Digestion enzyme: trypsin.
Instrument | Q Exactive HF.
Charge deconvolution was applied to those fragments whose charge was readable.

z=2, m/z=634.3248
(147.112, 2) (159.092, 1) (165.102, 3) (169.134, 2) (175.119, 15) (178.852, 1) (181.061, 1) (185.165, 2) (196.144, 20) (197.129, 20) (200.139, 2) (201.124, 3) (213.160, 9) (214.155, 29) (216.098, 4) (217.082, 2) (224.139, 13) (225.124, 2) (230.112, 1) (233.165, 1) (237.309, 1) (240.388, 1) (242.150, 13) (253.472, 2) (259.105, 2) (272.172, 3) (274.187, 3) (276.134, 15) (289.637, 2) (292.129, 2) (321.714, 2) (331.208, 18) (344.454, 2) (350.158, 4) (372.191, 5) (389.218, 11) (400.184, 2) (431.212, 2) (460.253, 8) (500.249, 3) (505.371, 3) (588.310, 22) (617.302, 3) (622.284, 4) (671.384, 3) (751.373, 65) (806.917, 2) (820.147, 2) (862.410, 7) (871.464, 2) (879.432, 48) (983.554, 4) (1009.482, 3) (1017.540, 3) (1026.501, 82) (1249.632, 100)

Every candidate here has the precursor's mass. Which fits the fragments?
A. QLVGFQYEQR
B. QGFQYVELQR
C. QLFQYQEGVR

Option C: QLFQYQEGVR. The number of matched b and y ions is 3 for A, 1 for B and 10 for C.

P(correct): 99%
Assignments: 175.119 y1; 214.155 a2; 224.139 b2-18; 225.124 b2-17; 242.150 b2; 274.187 y2; 276.134 internal FQ; 292.129 internal QY; 331.208 y3; 372.191 b3-17; 389.218 b3; 431.212 y7-18^2; 460.253 y4; 500.249 b4-17; 588.310 y5; 751.373 y6; 862.410 y7-17; 879.432 y7; 1009.482 y8-17; 1026.501 y8